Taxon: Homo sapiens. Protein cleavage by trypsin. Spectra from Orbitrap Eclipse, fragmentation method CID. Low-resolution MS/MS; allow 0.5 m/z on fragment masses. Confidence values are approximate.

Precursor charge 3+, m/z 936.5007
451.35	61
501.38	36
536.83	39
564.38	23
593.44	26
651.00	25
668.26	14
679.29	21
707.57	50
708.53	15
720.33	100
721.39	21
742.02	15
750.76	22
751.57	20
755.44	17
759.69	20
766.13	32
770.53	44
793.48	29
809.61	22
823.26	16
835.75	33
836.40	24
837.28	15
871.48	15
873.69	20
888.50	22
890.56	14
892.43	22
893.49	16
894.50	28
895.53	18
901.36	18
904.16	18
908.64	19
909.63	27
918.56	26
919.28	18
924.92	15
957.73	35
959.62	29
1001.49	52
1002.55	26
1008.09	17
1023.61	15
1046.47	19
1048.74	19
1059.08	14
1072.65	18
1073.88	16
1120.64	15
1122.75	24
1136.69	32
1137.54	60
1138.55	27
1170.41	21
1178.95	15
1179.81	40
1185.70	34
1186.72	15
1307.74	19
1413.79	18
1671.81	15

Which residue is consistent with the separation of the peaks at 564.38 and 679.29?
Gap: 114.91 | Match: aspartate (D) | Residue mass: 115.03

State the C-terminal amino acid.
Lysine (K).

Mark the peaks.
451.35 -> y1 +K[+304.2071]; 564.38 -> y2 +L; 679.29 -> y3 +D; 793.48 -> y4 +N; 894.50 -> y5 +T; 1023.61 -> y6 +E; 1137.54 -> y7 +N; 1307.74 -> y9 +GI; 904.16 -> y14++; 720.33 -> b5; 888.50 -> b7 +PA; 1001.49 -> b8 +I; 501.38 -> b8++; 1072.65 -> b9 +A; 536.83 -> b9++; 1185.70 -> b10 +I; 593.44 -> b10++; 651.00 -> b11++ +D; 1413.79 -> b12 +L; 707.57 -> b12++; 750.76 -> b13++ +S; 835.75 -> b15++ +GI; 957.73 -> b17++ +NE; 1008.09 -> b18++ +T; 1122.75 -> b20++ +ND; 1178.95 -> b21++ +L; 742.02 -> b13-H2O++; 770.53 -> b14-H2O++; 721.39 -> b5 isotope; 895.53 -> y5 isotope; 1002.55 -> b8 isotope; 1138.55 -> y7 isotope; 1186.72 -> b10 isotope

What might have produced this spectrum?
[+304.2071]-GGEDGPAIAIDLSGINETNDLK[+304.2071] (firm)